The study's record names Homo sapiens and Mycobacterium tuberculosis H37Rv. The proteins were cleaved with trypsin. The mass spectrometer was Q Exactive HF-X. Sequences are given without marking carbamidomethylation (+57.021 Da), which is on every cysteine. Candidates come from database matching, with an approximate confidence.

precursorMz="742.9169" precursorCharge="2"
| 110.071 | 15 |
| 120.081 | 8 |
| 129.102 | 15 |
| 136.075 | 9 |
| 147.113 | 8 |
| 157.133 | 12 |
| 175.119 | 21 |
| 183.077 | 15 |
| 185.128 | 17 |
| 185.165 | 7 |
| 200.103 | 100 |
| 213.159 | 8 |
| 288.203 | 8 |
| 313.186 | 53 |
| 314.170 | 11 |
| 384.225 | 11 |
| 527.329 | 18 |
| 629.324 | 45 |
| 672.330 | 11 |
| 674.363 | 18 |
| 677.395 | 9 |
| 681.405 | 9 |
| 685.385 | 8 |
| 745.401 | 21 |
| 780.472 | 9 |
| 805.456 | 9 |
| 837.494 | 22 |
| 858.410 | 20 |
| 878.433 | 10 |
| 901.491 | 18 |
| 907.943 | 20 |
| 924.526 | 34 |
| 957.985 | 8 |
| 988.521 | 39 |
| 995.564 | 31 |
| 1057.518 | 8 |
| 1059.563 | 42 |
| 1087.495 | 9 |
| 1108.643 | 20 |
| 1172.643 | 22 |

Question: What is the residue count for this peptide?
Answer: Number of residues: 15.

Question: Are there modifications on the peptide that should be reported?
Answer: Reportable modification: yes; oxidation on M10.

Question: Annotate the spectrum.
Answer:
175.119: y1 +R
288.203: y2 +L
527.329: y5 +PAA
674.363: y6 +M[Oxidation]
745.401: y7 +A
901.491: y9 +GV
988.521: y10 +S
1059.563: y11 +A
1172.643: y12 +L
200.103: b2 +AQ
313.186: b3 +I
681.405: y7-CH4SO
780.472: y8-CH4SO
837.494: y9-CH4SO
924.526: y10-CH4SO
995.564: y11-CH4SO
1108.643: y12-CH4SO
183.077: b2-NH3
157.133: int LA-CO
185.128: int LA

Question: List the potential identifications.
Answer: AQILASGVAM[Oxidation]PAALR
How sure: confident, 99%
Lower-ranked matches: none in contention

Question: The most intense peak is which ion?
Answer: At m/z 200.103: b2, corresponding to the first 2 residues (AQ), charge 1+.

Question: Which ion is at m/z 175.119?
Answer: m/z 175.119 is assigned as y1, that is, the last residue (R), charge 1+.

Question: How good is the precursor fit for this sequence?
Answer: theoretical_mz=742.9163; error=+0.8 ppm.

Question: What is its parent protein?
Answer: Pyruvate dehydrogenase E1 component (aceE, P9WIS9, Mycobacterium tuberculosis), residues 762 to 776.